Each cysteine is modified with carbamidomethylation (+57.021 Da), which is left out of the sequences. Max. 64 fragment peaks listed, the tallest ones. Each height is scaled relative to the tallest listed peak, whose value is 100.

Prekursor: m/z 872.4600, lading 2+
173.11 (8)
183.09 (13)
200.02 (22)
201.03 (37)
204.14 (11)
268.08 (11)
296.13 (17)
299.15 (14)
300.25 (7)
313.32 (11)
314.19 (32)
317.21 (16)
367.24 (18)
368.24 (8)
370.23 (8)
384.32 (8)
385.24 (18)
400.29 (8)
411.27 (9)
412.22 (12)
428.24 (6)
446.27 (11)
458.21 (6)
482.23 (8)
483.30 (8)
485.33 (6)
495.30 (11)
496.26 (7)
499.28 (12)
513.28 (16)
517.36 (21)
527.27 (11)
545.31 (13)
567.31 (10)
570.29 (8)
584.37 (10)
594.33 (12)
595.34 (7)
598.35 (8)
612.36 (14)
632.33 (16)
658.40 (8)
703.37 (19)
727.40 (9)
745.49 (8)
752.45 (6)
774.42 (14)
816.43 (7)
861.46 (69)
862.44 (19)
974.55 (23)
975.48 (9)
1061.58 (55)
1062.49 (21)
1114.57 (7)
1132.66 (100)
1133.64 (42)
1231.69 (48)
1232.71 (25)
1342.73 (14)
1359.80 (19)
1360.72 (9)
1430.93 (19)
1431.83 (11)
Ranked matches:
#1 EAIAQVASISAADAEIGK, confident
Monoisotopic mass: 1742.9050 Da
Precursor error: +0.2 ppm
Explained intensity: 77%
Bond coverage: 15 of 17
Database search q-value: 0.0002
Matched peaks:
| m/z | ion |
|---|---|
| 173.11 | a2 |
| 183.09 | b2-H2O |
| 201.03 | b2 |
| 204.14 | y2 |
| 296.13 | b3-H2O |
| 299.15 | y3-H2O |
| 314.19 | b3 |
| 317.21 | y3 |
| 367.24 | b4-H2O |
| 385.24 | b4 |
| 428.24 | y4-H2O |
| 446.27 | y4 |
| 485.33 | a5 |
| 495.30 | b5-H2O |
| 499.28 | y5-H2O |
| 513.28 | b5 |
| 517.36 | y5 |
| 584.37 | a6 |
| 594.33 | b6-H2O |
| 612.36 | b6 |
| 632.33 | y6 |
| 703.37 | y7 |
| 752.45 | b8-H2O |
| 774.42 | y8 |
| 861.46 | y9 |
| 862.44 | y9 isotope |
| 974.55 | y10 |
| 975.48 | y10 isotope |
| 1061.58 | y11 |
| 1062.49 | y11 isotope |
| 1114.57 | y12-H2O |
| 1132.66 | y12 |
| 1133.64 | y12 isotope |
| 1231.69 | y13 |
| 1232.71 | y13 isotope |
| 1342.73 | y14-NH3 |
| 1359.80 | y14 |
| 1360.72 | y14 isotope |

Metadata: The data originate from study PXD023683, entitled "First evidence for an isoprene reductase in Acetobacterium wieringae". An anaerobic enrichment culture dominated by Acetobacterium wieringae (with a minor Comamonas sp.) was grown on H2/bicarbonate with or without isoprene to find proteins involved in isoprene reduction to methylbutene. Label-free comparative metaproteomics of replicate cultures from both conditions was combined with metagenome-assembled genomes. Recorded for this sample: organism: enrichment culture (Acetobacterium wieringae and Comamonas sp.); material: cells; medium: H2/bicarbonate minimal medium; treatment: isoprene; time: 10 days. For digestion, trypsin was used. Peptides were fragmented with HCD and the spectra were recorded on Orbitrap Fusion Lumos. Fragment tolerance: 0.5 m/z.